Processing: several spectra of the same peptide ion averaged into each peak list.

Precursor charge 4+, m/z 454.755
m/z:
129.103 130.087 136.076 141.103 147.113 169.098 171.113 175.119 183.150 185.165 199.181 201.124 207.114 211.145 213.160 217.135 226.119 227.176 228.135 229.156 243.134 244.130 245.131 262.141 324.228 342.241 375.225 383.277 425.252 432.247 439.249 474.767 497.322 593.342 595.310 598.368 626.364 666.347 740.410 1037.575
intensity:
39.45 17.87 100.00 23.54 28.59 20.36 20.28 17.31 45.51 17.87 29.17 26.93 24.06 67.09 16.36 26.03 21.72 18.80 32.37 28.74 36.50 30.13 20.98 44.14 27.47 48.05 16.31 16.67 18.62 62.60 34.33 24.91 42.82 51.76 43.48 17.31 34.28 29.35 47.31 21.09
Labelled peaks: y(1) +K at 147.113; y(2) +D at 262.141; y(3) +L at 375.225; y(4) +G at 432.247; y(5) +Y at 595.310; y(6) +A at 666.347; b(3) +RII at 383.277; b(4) +N at 497.322; b(5) +E at 626.364; b(10) at 1037.575; y(1)-18 at 129.103; y(1)-17 at 130.087; y(2)-18 at 244.130; b(8)-18(2+) at 439.249; b(9)-18(2+) at 474.767; a(5) at 598.368; internal-GL at 171.113; internal-II-28 at 199.181; internal-II at 227.176; internal-IN at 228.135; Imm-Y at 136.076
Best candidate: RIINEPTAAALAYGLDK
Assignment confidence: very high
Modified residues: none
Elemental formula: C81H134N22O25
Calculated monoisotopic mass: 1814.9890 Da
Bond coverage: 10 of 16
From protein: Chaperone protein DnaK (dnaK, P0A6Y8)
Taxon: Escherichia coli
Residues the ladder does not order: R1-I3, P6-A10

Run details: The biological source of the sample is Escherichia coli. Method used for fragmentation: HCD.